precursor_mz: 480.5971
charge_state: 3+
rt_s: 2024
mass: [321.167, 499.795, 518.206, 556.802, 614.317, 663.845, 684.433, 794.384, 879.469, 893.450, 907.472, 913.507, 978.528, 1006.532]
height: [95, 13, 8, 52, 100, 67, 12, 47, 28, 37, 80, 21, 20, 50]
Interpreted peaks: y8^2+ (556.802); y9^2+ (614.317); y10^2+ (663.845); b7 (893.450); b8 (1006.532)
Proposed sequence: LVDDRFFLIC(pam)K (prob. 0.75)

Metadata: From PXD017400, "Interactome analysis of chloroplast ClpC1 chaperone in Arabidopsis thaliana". Origin (species): Arabidopsis thaliana. Conditions of this sample: material: rosette leaf, StrepTactin affinity eluate. For digestion, trypsin was used. Data acquired on Q Exactive.